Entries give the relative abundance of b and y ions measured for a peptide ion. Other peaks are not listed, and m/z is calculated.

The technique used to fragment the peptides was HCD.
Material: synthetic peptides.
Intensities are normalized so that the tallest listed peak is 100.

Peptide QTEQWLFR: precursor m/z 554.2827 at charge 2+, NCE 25
175.119|39 y1
230.114|17 b2
322.187|100 y2
359.156|17 b3
375.208|6 y5^2
435.271|89 y3
621.351|94 y4
749.409|39 y5
878.452|50 y6
979.500|11 y7

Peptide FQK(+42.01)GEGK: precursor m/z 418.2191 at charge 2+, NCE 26
147.113|23 y1
204.134|29 y2
276.134|23 b2
344.685|10 y6^2
390.198|26 y4
446.240|11 b3
560.304|100 y5
688.362|27 y6

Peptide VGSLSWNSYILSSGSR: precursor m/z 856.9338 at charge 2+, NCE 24
157.097|4 b2
175.119|4 y1
244.129|28 b3
262.151|3 y2
319.172|15 y3
357.213|13 b4
406.204|27 y4
444.245|13 b5
493.237|73 y5
606.321|78 y6
630.325|10 b6
635.315|4 y11^2
678.831|4 y12^2
719.405|50 y7
735.373|8 y13^2
744.367|8 b7
778.889|8 y14^2
807.400|8 y15^2
831.400|5 b8
882.468|44 y8
969.500|69 y9
994.463|6 b9
1083.543|100 y10
1107.547|12 b10
1220.631|8 b11
1269.622|69 y11
1307.663|2 b12
1356.654|80 y12
1469.738|3 y13
1556.770|2 y14
1613.792|1 y15

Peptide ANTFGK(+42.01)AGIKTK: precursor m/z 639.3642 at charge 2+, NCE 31
147.113|11 y1
186.087|41 b2
248.160|24 y2
287.135|36 b3
376.255|23 y3
422.766|7 y8^2
434.203|1 b4
489.340|5 y4
491.225|1 b5
496.300|21 y9^2
546.361|29 y5
546.824|34 y10^2
603.846|14 y11^2
617.398|40 y6
661.330|4 b6
787.504|18 y7
789.389|1 b8
844.525|100 y8
902.473|1 b9
991.594|56 y9
1092.641|31 y10
1131.616|4 b11

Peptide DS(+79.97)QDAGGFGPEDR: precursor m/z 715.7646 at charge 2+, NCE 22
175.119|8 y1
290.146|11 y2
516.241|24 y4
526.118|11 b4
573.263|100 y5
574.752|5 y11^2
597.155|7 b5
720.331|30 y6
777.353|33 y7
834.374|98 y8
858.267|5 b8
905.411|51 y9
1020.438|34 y10

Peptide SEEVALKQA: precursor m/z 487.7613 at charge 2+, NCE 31
217.082|100 b2
218.114|17 y2
265.668|1 y5^2
346.124|54 b3
346.208|44 y3
445.193|8 b4
459.293|18 y4
516.230|8 b5
530.330|35 y5
629.398|20 y6
758.441|20 y7
885.468|2 b8

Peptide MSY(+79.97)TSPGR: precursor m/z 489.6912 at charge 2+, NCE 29
175.119|5 y1
219.080|20 b2
232.140|4 y2
329.193|39 y3
416.225|25 y4
424.171|15 y7^2
462.109|6 b3
517.273|43 y5
760.303|76 y6
847.335|100 y7

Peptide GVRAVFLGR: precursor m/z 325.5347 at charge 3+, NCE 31
157.097|2 b2
173.116|3 y3^2
175.119|38 y1
232.140|83 y2
246.650|3 y4^2
313.198|29 b3
345.224|100 y3
384.235|34 b4
409.753|8 y7^2
459.288|2 y8^2
483.304|57 b5
492.293|45 y4
630.372|16 b6
662.398|2 y6

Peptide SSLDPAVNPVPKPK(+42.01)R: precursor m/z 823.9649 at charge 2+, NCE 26
175.071|1 b2
175.119|2 y1
403.182|6 b4
442.277|8 y3
489.298|2 y8^2
538.832|2 y9^2
571.272|5 b6
622.877|100 y11^2
667.425|24 y5
670.341|15 b7
680.391|8 y12^2
736.909|2 b14^2
784.384|11 b8
863.546|31 y7
977.589|29 y8
980.505|6 b10
1076.657|7 y9
1147.695|2 y10
1244.747|12 y11

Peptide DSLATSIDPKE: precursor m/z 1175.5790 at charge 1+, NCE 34
203.066|2 b2
276.155|19 y2
316.150|17 b3
373.208|100 y3
387.187|16 b4
488.235|21 y4
575.267|3 b6
601.319|4 y5
688.351|7 y6
789.399|5 y7
803.378|2 b8
860.436|2 y8
1060.552|2 y10

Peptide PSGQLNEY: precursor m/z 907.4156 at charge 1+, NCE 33
185.092|11 b2
242.114|11 b3
311.124|2 y2
370.172|100 b4
425.167|4 y3
483.256|43 b5
538.251|3 y4
597.299|15 b6
666.309|2 y5
726.342|16 b7

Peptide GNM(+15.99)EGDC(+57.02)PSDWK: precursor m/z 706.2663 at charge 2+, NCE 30
147.113|34 y1
172.072|20 b2
319.107|33 b3
333.192|85 y2
448.150|9 b4
448.219|13 y3
535.251|13 y4
620.198|5 b6
620.734|31 y10^2
632.304|99 y5
780.229|5 b7
792.334|59 y6
907.361|24 y7
964.383|100 y8
1093.426|55 y9
1240.461|5 y10

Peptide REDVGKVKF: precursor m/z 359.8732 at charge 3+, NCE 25
166.086|16 y1
261.176|2 y4^2
286.151|5 b2
289.687|11 y5^2
294.181|8 y2
339.221|47 y6^2
343.185|1 b6^2
392.719|5 b7^2
393.250|9 y3
401.178|100 b3
456.767|14 b8^2
500.246|8 b4
521.345|5 y4
557.268|9 b5
578.366|19 y5
685.363|6 b6
784.431|4 b7

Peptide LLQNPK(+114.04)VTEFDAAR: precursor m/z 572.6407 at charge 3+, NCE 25
175.119|7 y1
227.175|32 b2
246.156|2 y2
290.148|4 y5^2
317.193|14 y3
355.234|19 b3
404.737|8 b6^2
405.193|6 y7^2
432.220|22 y4
469.277|18 b4
504.795|2 b8^2
566.330|4 b5
569.317|4 b9^2
575.796|8 y9^2
579.289|51 y5
624.323|100 y10^2
681.344|40 y11^2
708.331|30 y6
745.373|39 y12^2
801.915|18 y13^2
808.468|10 b6
809.379|70 y7
907.536|6 b7
908.447|24 y8
1247.638|7 y10